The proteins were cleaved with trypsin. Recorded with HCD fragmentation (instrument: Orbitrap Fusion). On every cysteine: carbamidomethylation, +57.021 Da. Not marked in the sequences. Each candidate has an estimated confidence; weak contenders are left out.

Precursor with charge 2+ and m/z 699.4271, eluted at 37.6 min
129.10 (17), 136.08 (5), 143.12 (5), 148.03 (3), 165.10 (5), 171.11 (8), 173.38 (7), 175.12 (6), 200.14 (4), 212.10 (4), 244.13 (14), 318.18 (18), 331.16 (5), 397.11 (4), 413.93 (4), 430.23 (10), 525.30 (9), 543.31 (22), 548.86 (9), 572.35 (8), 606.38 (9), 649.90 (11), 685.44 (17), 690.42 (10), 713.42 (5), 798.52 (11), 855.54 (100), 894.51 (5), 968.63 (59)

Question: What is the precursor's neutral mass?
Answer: First m/z − 1.00728, then × 2: 1396.840 Da.

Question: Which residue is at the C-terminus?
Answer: Arginine, written R.

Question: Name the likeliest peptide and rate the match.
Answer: VSDKLGLLNALVR - almost certain, 99%

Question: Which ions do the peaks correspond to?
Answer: 175.12 y1, 572.35 y5, 685.44 y6, 798.52 y7, 855.54 y8, 968.63 y9, 548.86 y10++, 606.38 y11++, 649.90 y12++, 430.23 b4, 543.31 b5, 713.42 b7, 525.30 b5-H2O, 690.42 parent-H2O++, 143.12 int. LG-CO, 171.11 int. LG, 244.13 int. DK, 331.16 int. SDK

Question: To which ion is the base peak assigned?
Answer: m/z 855.54 corresponds to y8, i.e. the last 8 residues (GLLNALVR), charge 1+.

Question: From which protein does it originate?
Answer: Phosphoglycerate kinase (pgk, A0A0D8FUS2), residues 182 to 194.

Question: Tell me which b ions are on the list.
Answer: b4, b5 and b7.